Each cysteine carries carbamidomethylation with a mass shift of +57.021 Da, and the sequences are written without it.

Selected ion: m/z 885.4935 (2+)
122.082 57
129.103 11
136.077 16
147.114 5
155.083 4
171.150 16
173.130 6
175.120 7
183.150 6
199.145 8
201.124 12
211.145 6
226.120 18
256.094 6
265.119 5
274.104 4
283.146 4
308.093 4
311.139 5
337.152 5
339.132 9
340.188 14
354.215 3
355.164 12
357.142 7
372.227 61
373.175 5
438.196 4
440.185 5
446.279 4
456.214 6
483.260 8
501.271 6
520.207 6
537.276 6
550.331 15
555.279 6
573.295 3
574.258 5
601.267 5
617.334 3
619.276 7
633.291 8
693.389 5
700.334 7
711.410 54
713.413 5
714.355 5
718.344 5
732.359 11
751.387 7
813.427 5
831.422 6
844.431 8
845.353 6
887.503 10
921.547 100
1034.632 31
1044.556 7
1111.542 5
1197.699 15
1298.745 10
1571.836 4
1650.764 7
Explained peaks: y1+ +K = 147.114, y3+ +PQ = 372.227, y4+ +E = 501.271, y6+ +PL = 711.410, y8+ +PL = 921.547, y9+ +L = 1034.632, y10+ +Y = 1197.699, y11+ +T = 1298.745, y14+ +DGT = 1571.836, b2+ +VV = 199.145, b6+ = 573.295, y1-H2O+ = 129.103, y3-H2O+ = 354.215, y4-H2O+ = 483.260, b6-H2O+ = 555.279, b7-H2O+ = 718.344, a2+ = 171.150, int LP-CO = 183.150, int LP = 211.145, int PQ = 226.120, int DGT-H2O = 256.094, int TY = 265.119, int DGT = 274.104, int EPQ-H2O = 337.152, int PLE = 340.188, int EPQ = 355.164, int VDGT = 373.175, int PLPLE = 550.331, imm(Y) = 136.077
Sequence: VVDGTTYLPLPLEPQK - 0.99
Modifications: none
Chemical formula: C82H132N18O25
Mass error: +6.4 ppm
Cleavages seen: 9 of 15
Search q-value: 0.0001
Protein's organism: Ixodes scapularis
Neutral mass: 1768.972 Da
Order not fixed by the main ion series: D3-T5, P9-L10, P11-L12, P14-Q15

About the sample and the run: Species in the dataset: Ixodes scapularis and Oryctolagus cuniculus. The sample: extract: urea protein extract, trypsin digest. The peptides come from proteins digested with trypsin. Instrument for these spectra: Q Exactive HF.